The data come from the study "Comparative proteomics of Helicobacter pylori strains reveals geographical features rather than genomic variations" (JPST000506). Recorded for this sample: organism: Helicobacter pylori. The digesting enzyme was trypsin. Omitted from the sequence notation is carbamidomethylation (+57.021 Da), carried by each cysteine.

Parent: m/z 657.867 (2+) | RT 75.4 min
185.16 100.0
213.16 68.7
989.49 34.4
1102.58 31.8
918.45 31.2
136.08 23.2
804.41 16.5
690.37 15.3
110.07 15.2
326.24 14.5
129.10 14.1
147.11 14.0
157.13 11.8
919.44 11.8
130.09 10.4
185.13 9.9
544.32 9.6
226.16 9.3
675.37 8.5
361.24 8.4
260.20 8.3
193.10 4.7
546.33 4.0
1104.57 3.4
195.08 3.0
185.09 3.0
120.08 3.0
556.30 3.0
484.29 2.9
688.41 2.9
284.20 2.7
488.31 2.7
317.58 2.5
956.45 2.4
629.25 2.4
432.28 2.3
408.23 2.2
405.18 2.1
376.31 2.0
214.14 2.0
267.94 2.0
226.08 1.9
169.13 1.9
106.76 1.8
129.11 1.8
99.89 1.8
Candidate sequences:
1. IVLANEENATLK (confidence 99%)
Elemental formula: C57H99N15O20
Explained intensity: 74%
From protein: Trigger factor (tig, P56420)
Position in protein: 259-270
Species: Helicobacter pylori
Precursor neutral mass: 1313.719 Da
Matched peaks:
129.10: y1-H2O
130.09: y1-NH3
147.11: y1
157.13: int. LA-CO
185.13: int. LA
185.16: a2
213.16: b2
260.20: y2
284.20: int. VLA
326.24: b3
361.24: y3
432.28: y4
546.33: y5
675.37: y6
804.41: y7
918.45: y8
989.49: y9
1102.58: y10